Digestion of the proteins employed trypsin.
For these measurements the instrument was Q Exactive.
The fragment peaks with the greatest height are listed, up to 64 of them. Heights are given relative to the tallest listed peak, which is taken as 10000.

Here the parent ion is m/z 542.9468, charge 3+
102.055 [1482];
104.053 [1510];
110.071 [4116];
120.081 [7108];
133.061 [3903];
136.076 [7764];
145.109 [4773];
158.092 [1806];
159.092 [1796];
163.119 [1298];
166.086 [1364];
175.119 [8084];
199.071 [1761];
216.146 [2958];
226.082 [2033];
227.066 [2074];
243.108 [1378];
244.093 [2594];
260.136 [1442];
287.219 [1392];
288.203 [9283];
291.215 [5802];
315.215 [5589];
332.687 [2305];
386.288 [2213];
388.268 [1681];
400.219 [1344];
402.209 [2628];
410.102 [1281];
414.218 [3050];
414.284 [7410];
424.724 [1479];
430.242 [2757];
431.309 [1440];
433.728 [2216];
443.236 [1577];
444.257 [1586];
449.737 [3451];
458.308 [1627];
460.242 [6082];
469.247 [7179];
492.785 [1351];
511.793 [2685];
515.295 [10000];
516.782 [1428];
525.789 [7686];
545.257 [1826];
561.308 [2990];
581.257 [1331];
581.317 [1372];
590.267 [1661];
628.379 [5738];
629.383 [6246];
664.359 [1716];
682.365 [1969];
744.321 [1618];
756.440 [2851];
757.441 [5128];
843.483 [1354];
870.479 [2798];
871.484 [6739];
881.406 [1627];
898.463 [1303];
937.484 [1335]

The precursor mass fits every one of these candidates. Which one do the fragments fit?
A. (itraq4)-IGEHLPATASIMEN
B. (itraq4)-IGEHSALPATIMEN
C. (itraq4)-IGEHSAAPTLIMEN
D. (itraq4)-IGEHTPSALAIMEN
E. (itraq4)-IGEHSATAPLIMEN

(D)

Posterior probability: 0.99
Peak identities: 525.789 b9^2+; 469.247 b8^2+; 460.242 b8-H2O^2+; 315.215 b2; 145.109 intact tag; 110.071 immonium H; 133.061 y1; 561.308 b10^2+; 244.093 y2-H2O; 433.728 b7^2+; 682.365 b5; 664.359 b5-H2O; 444.257 b3; 104.053 immonium M; 102.055 immonium E; 424.724 b7-H2O^2+; 516.782 b9-H2O^2+; 287.219 a2; 581.317 b4; 937.484 b8